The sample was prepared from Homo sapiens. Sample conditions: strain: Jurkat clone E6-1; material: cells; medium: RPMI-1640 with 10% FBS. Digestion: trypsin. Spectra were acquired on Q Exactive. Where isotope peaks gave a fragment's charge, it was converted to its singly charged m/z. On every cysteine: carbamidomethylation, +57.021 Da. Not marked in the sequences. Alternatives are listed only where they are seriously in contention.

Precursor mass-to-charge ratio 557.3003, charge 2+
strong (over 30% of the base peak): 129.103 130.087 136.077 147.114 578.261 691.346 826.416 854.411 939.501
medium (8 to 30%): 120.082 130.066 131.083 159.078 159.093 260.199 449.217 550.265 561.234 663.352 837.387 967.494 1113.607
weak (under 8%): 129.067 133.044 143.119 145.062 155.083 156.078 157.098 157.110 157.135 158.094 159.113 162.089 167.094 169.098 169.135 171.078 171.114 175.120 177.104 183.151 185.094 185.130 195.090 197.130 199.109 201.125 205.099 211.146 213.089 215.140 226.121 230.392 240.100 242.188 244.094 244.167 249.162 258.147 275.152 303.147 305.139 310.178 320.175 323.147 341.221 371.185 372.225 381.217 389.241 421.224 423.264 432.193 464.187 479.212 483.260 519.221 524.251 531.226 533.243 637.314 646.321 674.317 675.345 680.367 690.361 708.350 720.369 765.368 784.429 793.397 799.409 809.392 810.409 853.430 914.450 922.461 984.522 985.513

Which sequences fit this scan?
RYEEIYLK
ID confidence: very strong, 99%

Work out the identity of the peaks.
129.103 y1-H2O, 130.087 y1-NH3, 136.077 immonium Y, 147.114 y1, 242.188 y2-H2O, 260.199 y2, 303.147 b2-NH3, 320.175 b2, 421.224 a3, 423.264 y3, 432.193 b3-NH3, 449.217 b3, 550.265 a4, 561.234 b4-NH3, 578.261 b4, 663.352 a5, 674.317 b5-NH3, 691.346 b5, 826.416 a6, 837.387 b6-NH3, 854.411 b6, 939.501 a7, 967.494 b7, 1113.607 precursor

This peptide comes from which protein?
Retinoblastoma-associated protein (RB1, P06400), residues 320 to 327.

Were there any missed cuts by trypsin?
Yes, 1: after R1.

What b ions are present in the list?
b2, b3, b4, b5, b6 and b7.

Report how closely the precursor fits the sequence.
The deviation from the calculated m/z of 557.3006 is -0.5 ppm.